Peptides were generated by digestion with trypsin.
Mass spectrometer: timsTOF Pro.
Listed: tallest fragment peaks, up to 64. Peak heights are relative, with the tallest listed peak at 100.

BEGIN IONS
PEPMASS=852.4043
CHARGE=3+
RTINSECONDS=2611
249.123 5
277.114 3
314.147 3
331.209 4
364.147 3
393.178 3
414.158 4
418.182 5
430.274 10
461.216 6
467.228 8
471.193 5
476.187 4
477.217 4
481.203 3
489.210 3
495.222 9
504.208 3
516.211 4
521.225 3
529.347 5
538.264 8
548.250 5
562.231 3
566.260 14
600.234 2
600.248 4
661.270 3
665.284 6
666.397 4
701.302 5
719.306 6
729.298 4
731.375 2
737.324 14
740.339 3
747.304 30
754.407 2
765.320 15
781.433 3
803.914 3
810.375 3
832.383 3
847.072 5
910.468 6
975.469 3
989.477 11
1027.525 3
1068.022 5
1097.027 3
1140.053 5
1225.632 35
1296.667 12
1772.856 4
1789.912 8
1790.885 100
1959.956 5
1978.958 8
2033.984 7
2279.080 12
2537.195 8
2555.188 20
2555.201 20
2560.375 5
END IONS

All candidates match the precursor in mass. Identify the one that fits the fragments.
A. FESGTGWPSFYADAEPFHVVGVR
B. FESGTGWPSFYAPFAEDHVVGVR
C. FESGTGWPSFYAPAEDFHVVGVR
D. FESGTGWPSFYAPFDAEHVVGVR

(B)

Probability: 0.99
Fragment annotation:
| m/z | ion |
|---|---|
| 1790.885 | y16+ |
| 1225.632 | y11+ |
| 747.304 | b7-H2O+ |
| 2555.201 | parent+ |
| 765.320 | b7+ |
| 566.260 | int. PSFYA |
| 737.324 | a7+ |
| 1296.667 | y12+ |
| 2279.080 | y21+ |
| 430.274 | y4+ |
| 495.222 | int. PSFY |
| 2033.984 | y18+ |
| 910.468 | y8+ |
| 249.123 | a2+ |
| 529.347 | y5+ |
| 1068.022 | y19++ |
| 1959.956 | y17-NH3+ |
| 1140.053 | y21++ |
| 331.209 | y3+ |
| 666.397 | y6+ |
| 1772.856 | y16-H2O+ |
| 504.208 | b5-H2O+ |
| 277.114 | b2+ |
| 781.433 | y7+ |
| 364.147 | b3+ |
| 803.914 | y14++ |
| 481.203 | int. EDHV |